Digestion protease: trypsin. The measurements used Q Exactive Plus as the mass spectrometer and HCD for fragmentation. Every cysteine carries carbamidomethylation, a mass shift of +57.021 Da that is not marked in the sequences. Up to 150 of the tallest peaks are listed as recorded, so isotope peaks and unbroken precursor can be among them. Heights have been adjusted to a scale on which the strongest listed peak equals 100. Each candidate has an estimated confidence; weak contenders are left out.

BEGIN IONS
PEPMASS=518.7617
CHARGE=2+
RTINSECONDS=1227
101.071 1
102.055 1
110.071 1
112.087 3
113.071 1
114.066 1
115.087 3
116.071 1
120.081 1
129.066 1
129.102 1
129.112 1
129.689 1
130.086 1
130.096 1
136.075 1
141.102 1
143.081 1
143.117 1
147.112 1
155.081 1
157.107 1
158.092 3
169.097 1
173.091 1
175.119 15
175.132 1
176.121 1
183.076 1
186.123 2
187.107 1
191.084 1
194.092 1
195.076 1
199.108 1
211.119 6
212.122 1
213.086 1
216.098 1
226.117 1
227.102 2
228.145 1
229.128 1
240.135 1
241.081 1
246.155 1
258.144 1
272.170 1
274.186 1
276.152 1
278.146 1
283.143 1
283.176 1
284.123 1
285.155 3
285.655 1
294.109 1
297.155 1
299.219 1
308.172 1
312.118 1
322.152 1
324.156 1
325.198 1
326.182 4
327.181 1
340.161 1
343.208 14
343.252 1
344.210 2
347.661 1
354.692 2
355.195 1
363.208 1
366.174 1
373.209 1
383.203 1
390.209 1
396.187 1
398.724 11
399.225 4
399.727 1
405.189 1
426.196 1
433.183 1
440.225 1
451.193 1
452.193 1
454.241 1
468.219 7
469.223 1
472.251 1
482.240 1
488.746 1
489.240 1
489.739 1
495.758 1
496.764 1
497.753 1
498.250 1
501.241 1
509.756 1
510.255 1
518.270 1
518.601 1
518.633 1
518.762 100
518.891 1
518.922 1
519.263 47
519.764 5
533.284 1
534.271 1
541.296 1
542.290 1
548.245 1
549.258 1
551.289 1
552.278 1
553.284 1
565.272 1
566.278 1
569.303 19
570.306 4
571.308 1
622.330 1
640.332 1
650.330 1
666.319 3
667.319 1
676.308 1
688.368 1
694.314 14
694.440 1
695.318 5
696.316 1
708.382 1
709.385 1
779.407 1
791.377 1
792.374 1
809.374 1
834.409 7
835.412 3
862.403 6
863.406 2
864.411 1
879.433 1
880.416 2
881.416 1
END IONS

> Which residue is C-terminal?
Arginine (R)

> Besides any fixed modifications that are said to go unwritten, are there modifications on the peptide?
Yes, namely cyclisation to pyroglutamate on the N-terminus.

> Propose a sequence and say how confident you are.
[Gln->pyro-Glu]-QEARPEPAR (prob. 99%)

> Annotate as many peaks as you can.
y1 175.119 | y2 246.155 | y3 343.208 | y4 472.251 | y5 569.303 | y5 2+ 285.155 | y6 2+ 363.208 | y7 2+ 398.724 | b2 241.081 | b3 312.118 | b4 468.219 | b5 565.272 | b5 2+ 283.143 | b6 694.314 | b6 2+ 347.661 | b7 2+ 396.187 | b8 862.403 | y1-H2O 157.107 | y1-NH3 158.092 | y2-H2O 228.145 | y2-NH3 229.128 | y3-H2O 325.198 | y3-NH3 326.182 | y4-H2O 454.241 | y5-H2O 551.289 | y5-NH3 552.278 | y5-H2O 2+ 276.152 | y6-NH3 708.382 | y6-NH3 2+ 354.692 | y7-NH3 2+ 390.209 | b3-H2O 294.109 | b4-NH3 451.193 | b5-NH3 548.245 | b6-H2O 676.308 | a2 213.086 | a3 284.123 | a4 440.225 | a6 666.319 | a8 834.409 | precursor-H2O 2+ 509.756 | precursor 2+ 518.762 | int. PA-CO 141.102 | int. PA 169.097 | int. PE-CO 199.108 | int. PE 227.102 | int. PEP 324.156 | int. RPE 383.203 | Q immonium 101.071 | E immonium 102.055 | R-NH3 immonium 112.087 | R immonium 129.112 | y1 isotope 176.121 | y5 2+ isotope 285.655 | y3 isotope 344.210 | y6-NH3 2+ isotope 355.195 | y7 2+ isotope 399.225 | y7 2+ 2nd isotope 399.727 | b4-NH3 isotope 452.193 | b4 isotope 469.223 | precursor-H2O 2+ isotope 510.255 | precursor 2+ isotope 519.263 | precursor 2+ 2nd isotope 519.764 | y5-NH3 isotope 553.284 | b5 isotope 566.278 | y5 isotope 570.306 | y5 2nd isotope 571.308 | a6 isotope 667.319 | b6 isotope 695.318 | b6 2nd isotope 696.316 | y6-NH3 isotope 709.385 | a8 isotope 835.412 | b8 isotope 863.406 | b8 2nd isotope 864.411

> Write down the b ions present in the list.
b2, b3, b4, b5, b6, b7 and b8.

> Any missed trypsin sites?
None were missed.

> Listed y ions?
y1, y2, y3, y4, y5, y6 and y7.